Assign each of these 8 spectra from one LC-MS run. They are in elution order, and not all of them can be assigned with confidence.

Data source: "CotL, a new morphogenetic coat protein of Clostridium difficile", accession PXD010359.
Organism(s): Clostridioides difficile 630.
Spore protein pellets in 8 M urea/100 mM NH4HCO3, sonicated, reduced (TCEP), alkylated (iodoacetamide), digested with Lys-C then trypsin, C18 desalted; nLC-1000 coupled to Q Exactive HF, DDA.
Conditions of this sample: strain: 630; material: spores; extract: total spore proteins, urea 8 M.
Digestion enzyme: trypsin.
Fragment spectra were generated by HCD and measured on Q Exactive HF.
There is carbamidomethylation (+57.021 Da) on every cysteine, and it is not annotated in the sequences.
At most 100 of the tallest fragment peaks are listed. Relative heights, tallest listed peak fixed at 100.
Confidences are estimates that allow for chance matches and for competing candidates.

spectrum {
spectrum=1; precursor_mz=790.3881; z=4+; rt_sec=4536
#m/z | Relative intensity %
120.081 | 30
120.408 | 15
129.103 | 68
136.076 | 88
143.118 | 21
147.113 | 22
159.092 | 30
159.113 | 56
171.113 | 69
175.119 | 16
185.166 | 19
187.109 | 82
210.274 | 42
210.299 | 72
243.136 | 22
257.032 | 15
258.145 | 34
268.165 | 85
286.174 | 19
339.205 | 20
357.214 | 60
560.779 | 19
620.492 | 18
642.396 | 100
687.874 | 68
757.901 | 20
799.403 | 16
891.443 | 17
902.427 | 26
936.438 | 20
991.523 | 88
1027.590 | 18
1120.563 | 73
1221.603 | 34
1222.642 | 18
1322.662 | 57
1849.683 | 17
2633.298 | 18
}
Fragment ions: 147.113 = y1 +K | 642.396 = y5 | 991.523 = y8 +GYE | 1120.563 = y9 +E | 560.779 = y9^2 | 1221.603 = y10 +T | 1322.662 = y11 +T | 187.109 = b2 +VS | 286.174 = b3 +V | 357.214 = b4 +A | 129.103 = y1-H2O | 258.145 = y2-H2O | 268.165 = b3-H2O | 339.205 = b4-H2O | 159.113 = a2 | 143.118 = VA-CO internal | 171.113 = VA internal | 243.136 = LE internal | 136.076 = immonium Y
Best hit: VSVAVLEEN(deam)GRSAMQYTTTEGYEPLREK, probability 80%; alternatively VSVAVLEENGRSAMQ(deam)YTTTEGYEPLREK, probability 5%; alternatively other, probability 15%

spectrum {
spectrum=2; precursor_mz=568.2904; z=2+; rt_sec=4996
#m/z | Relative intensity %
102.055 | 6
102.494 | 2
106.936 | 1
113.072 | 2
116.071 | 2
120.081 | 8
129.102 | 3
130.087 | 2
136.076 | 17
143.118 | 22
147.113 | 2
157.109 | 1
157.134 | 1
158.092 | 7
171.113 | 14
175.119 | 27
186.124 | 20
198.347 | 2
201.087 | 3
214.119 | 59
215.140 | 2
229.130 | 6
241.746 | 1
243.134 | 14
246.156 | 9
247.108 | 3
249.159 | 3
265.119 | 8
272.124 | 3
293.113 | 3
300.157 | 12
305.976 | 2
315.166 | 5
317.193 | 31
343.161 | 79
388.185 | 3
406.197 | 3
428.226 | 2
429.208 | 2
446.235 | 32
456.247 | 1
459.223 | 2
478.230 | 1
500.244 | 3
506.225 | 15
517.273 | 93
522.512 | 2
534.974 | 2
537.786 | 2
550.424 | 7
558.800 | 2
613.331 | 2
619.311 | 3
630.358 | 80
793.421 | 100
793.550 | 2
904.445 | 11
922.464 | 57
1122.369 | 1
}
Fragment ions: 175.119 = y1 +R | 246.156 = y2 +A | 317.193 = y3 +A | 446.235 = y4 +E | 517.273 = y5 +A | 630.358 = y6 +L | 793.421 = y7 +Y | 922.464 = y8 +E | 214.119 = b2 +(carb)-GI | 343.161 = b3 +E | 506.225 = b4 +Y | 619.311 = b5 +L | 157.109 = y1-H2O | 158.092 = y1-NH3 | 229.130 = y2-NH3 | 428.226 = y4-H2O | 429.208 = y4-NH3 | 500.244 = y5-NH3 | 613.331 = y6-NH3 | 904.445 = y8-H2O | 186.124 = a2 | 315.166 = a3 | 478.230 = a4 | 201.087 = AE internal | 215.140 = IE-CO internal | 243.134 = IE internal | 265.119 = EY-CO internal | 272.124 = AEA internal | 293.113 = EY internal | 388.185 = IEY-H2O internal | 406.197 = IEY internal | 102.055 = immonium E | 136.076 = immonium Y
Best hit: (carb)-GIEYLAEAAR, probability 90%
Bonds covered: 8 of 9

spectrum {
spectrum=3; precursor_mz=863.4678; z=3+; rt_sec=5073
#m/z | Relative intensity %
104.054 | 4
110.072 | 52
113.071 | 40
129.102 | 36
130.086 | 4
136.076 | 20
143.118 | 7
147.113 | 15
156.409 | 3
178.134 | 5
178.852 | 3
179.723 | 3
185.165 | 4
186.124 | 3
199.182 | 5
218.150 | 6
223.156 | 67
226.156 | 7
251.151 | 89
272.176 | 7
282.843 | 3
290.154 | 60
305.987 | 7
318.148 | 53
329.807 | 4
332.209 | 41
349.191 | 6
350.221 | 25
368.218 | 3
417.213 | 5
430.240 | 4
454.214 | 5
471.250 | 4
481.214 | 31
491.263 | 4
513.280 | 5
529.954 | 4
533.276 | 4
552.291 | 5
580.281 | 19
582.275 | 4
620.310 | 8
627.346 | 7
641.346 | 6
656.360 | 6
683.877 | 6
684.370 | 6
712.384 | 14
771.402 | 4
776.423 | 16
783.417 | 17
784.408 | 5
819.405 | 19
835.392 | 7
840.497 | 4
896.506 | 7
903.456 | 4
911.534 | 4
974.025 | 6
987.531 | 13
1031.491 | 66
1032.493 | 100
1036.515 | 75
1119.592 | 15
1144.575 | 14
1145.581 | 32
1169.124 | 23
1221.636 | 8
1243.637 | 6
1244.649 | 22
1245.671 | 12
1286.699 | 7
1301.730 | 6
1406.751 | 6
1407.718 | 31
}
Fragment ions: 147.113 = y1 +K | 218.150 = y2 +A | 349.191 = y3 +M | 491.263 = y5 +AA | 620.310 = y6 +E | 1036.515 = y10 | 1221.636 = y12 +GK | 974.025 = y19^2 | 1119.592 = y21^2 +YQ | 1169.124 = y22^2 +V | 251.151 = b2 +HL | 350.221 = b3 +V | 513.280 = b4 +Y | 641.346 = b5 +Q | 712.384 = b6 +A | 783.417 = b7 +A | 896.506 = b8 +I | 627.346 = b11^2 +NKD | 683.877 = b12^2 +L | 776.423 = b14^2 +GK | 129.102 = y1-H2O | 130.086 = y1-NH3 | 332.209 = b3-H2O | 1406.751 = b13-NH3 | 223.156 = a2 | 186.124 = GK internal | 226.156 = KP internal | 318.148 = PYG internal | 417.213 = PYGV internal | 104.054 = immonium M | 110.072 = immonium H | 136.076 = immonium Y
Best hit: HLVYQAAINKDLGKPYGVEAAMAK with an M+1 precursor, probability 90%
Bonds covered: 15 of 23

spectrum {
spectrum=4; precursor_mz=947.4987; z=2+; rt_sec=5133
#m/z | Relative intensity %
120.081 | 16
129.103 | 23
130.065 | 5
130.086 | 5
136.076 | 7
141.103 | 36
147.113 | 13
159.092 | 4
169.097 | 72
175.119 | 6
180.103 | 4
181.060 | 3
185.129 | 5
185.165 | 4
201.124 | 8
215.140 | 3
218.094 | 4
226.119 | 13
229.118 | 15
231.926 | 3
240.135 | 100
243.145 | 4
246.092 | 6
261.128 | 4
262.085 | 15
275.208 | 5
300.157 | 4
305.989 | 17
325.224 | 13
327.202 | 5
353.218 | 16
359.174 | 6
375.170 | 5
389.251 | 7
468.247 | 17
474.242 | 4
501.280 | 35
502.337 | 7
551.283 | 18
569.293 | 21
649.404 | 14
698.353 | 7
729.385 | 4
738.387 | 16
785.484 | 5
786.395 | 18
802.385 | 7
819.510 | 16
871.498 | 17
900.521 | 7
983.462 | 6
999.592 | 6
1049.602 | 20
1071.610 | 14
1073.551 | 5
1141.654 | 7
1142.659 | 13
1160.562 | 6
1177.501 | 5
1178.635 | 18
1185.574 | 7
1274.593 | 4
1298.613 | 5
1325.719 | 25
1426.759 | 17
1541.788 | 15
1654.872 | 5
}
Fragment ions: 147.113 = y1 +K | 275.208 = y2 +K | 389.251 = y3 +N | 502.337 = y4 +L | 649.404 = y5 +F | 819.510 = y7 +GL | 1049.602 = y9 +TE | 1178.635 = y10 +E | 1325.719 = y11 +F | 1426.759 = y12 +T | 1541.788 = y13 +D | 1654.872 = y14 +L | 169.097 = b2 +(+26)-AA | 240.135 = b3 +A | 353.218 = b4 +L | 468.247 = b5 +D | 569.293 = b6 +T | 129.103 = y1-H2O | 130.086 = y1-NH3 | 551.283 = b6-H2O | 698.353 = b7-H2O | 141.103 = a2 | 325.224 = a4 | 185.129 = AL internal | 201.124 = LD-CO internal | 229.118 = LD internal | 243.145 = NK internal | 300.157 = ALD internal | 120.081 = immonium F
Best hit: (+26)-AAALDTFETEGLFLNKK, probability 90%
Bonds covered: 13 of 16

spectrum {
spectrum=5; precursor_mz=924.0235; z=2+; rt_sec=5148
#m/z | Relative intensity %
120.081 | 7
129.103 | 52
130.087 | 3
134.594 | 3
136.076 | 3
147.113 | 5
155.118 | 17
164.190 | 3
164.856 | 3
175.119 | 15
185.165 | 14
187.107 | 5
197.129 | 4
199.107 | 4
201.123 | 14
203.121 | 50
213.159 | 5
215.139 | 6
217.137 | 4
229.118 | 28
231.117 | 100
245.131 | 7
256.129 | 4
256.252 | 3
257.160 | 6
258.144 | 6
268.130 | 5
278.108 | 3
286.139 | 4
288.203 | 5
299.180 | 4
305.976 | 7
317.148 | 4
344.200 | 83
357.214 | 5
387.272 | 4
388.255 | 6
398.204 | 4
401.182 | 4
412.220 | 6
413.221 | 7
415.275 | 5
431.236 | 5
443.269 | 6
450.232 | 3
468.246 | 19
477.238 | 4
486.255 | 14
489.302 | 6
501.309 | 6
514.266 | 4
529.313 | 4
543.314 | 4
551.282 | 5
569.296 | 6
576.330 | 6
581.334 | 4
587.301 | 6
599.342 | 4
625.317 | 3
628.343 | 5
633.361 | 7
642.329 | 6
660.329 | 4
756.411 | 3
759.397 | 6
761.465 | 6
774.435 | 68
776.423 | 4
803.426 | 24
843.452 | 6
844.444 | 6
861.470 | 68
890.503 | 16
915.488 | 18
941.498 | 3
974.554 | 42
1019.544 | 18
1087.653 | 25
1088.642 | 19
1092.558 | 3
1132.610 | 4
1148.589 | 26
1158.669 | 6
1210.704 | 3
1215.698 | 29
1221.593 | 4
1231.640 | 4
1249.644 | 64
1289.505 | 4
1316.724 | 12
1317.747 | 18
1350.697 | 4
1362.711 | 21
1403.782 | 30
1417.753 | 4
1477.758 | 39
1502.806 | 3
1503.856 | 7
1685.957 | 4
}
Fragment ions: 147.113 = y1 +K | 388.255 = y3 +LQ | 489.302 = y4 +T | 576.330 = y5 +S | 774.435 = y7 +PT | 861.470 = y8 +S | 974.554 = y9 +L | 1087.653 = y10 +L | 1158.669 = y11 +A | 1215.698 = y12 +G | 1316.724 = y13 +T | 1403.782 = y14 +S | 231.117 = b2 +VM | 344.200 = b3 +L | 443.269 = b4 +V | 759.397 = b8 | 129.103 = y1-H2O | 130.087 = y1-NH3 | 257.160 = y2-H2O | 258.144 = y2-NH3 | 756.411 = y7-H2O | 843.452 = y8-H2O | 844.444 = y8-NH3 | 599.342 = y12-H2O^2 | 203.121 = a2 | 415.275 = a4 | 185.165 = LV-CO internal | 187.107 = VS internal | 197.129 = TL-H2O internal | 199.107 = PT internal | 201.123 = LS internal | 213.159 = LV internal | 215.139 = TL internal | 217.137 = ML-CO internal | 245.131 = ML internal | 268.130 = SPT-H2O internal | 286.139 = SPT internal
Best hit: VMLVSTGALLSPTSTLQK with an M+1 precursor, probability 99%
Bonds covered: 14 of 17

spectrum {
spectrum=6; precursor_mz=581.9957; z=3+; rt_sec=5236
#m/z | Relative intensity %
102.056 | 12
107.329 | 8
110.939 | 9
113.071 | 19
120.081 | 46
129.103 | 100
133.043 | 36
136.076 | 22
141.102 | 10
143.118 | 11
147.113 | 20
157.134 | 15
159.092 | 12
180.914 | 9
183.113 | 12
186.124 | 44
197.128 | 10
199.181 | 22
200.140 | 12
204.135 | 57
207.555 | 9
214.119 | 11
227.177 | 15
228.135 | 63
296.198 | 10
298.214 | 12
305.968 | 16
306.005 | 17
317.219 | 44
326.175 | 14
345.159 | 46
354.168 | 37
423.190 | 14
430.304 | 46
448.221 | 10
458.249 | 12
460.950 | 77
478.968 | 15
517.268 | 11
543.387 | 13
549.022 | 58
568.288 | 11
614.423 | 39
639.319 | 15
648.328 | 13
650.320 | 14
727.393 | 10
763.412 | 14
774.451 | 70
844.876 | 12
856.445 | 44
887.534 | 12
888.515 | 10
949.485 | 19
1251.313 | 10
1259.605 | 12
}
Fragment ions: 147.113 = y1 +K | 204.135 = y2 +G | 317.219 = y3 +L | 430.304 = y4 +L | 543.387 = y5 +I | 614.423 = y6 +A | 774.451 = y7 +C | 887.534 = y8 +L | 727.393 = b7 | 856.445 = b8 +E | 129.103 = y1-H2O | 186.124 = y2-H2O | 296.198 = b3-NH3 | 648.328 = b12-H2O^2 | 157.134 = a2 | 298.214 = AIL internal | 345.159 = LCA internal | 102.056 = immonium E | 133.043 = immonium C(cam)
Best hit: LAKEVDAELCAILLGK with an M+1 precursor, probability 99%
Bonds covered: 9 of 15

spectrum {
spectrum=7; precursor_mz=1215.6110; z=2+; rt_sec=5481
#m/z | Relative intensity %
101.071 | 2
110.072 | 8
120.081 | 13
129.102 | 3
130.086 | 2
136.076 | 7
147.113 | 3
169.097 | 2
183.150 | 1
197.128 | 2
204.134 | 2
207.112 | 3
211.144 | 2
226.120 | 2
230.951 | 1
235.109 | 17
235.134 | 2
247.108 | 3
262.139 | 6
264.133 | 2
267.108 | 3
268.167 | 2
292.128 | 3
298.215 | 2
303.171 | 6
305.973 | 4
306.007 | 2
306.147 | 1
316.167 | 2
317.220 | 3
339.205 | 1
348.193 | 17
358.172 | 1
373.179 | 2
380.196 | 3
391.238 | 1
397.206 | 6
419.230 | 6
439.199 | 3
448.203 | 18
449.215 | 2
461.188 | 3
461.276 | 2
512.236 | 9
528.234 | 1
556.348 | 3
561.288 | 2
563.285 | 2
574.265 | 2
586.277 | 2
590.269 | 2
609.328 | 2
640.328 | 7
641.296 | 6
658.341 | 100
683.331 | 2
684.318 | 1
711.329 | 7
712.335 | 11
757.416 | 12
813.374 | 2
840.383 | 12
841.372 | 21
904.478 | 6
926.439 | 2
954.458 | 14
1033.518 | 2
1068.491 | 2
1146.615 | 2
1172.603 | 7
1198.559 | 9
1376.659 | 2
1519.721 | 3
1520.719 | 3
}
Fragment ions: 147.113 = y1 +K | 262.139 = y2 +D | 448.203 = y4 +GE | 561.288 = y5 +I | 658.341 = y6 +P | 757.416 = y7 +V | 904.478 = y8 +F | 1033.518 = y9 +E | 1146.615 = y10 +L | 1519.721 = y14 | 235.109 = b2 +YA | 348.193 = b3 +I | 461.276 = b4 +L | 129.102 = y1-H2O | 130.086 = y1-NH3 | 640.328 = y6-H2O | 207.112 = a2 | 183.150 = PI-CO internal | 197.128 = VP internal | 211.144 = PI internal | 268.167 = PIG internal | 298.215 = AIL internal | 397.206 = PIGE internal | 512.236 = PIGED internal | 120.081 = immonium F | 136.076 = immonium Y | 1520.719 = y14 iso1
Best hit: YAILATNYGSNDLEFVPIGEDK with an M+1 precursor, probability 35%; alternatively YAILATNYGSNDLEFVPLGEDK with an M+1 precursor, probability 35%; alternatively YAILATNYGSN(deam)DLEFVPIGEDK, probability 15%; alternatively other, probability 15%

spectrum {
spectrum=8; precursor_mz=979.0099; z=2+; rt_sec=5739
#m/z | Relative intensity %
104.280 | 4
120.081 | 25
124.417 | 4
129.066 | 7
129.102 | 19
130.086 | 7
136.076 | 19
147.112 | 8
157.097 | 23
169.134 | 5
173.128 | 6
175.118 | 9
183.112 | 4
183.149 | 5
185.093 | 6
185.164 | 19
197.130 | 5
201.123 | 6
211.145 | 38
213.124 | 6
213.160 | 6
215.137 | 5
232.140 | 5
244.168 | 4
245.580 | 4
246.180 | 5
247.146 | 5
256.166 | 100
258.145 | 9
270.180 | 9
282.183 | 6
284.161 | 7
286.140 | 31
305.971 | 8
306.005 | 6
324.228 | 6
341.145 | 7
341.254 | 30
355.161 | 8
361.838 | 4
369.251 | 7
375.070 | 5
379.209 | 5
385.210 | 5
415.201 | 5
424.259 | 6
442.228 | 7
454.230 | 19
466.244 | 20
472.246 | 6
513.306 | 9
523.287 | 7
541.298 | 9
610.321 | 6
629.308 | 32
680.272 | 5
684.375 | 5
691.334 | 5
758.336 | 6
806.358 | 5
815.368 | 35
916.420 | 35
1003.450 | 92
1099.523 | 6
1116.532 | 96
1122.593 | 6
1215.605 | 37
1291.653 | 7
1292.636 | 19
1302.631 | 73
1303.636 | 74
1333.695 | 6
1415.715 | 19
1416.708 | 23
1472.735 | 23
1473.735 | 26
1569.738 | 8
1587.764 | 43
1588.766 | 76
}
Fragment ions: 175.118 = y1 +R | 232.140 = y2 +G | 379.209 = y3 +F | 466.244 = y4 +S | 629.308 = y5 +Y | 815.368 = y7 +GE | 916.420 = y8 +T | 1003.450 = y9 +S | 1116.532 = y10 +L | 1215.605 = y11 +V | 1302.631 = y12 +S | 1415.715 = y13 +L | 1472.735 = y14 +G | 1587.764 = y15 +N(deam) | 157.097 = b2 +VG | 256.166 = b3 +V | 369.251 = b4 +I | 541.298 = b6 +N(deam)G | 1569.738 = y15-H2O | 523.287 = b6-H2O | 1473.735 = b15-NH3 | 129.102 = a2 | 341.254 = a4 | 513.306 = a6 | 173.128 = LS-CO internal | 183.112 = LS-H2O internal | 185.164 = VI-CO internal | 201.123 = LS internal | 213.160 = VI internal | 258.145 = GLS internal | 270.180 = GVI internal | 286.140 = IN(deam)G internal | 385.210 = GVIN(deam) internal | 120.081 = immonium F | 136.076 = immonium Y | 1303.636 = y12 iso1 | 1416.708 = y13 iso1 | 1588.766 = y15 iso1
Best hit: VGVIN(deam)GLSVLSTGEYSFGR with an M+1 precursor, probability 90%
Bonds covered: 16 of 18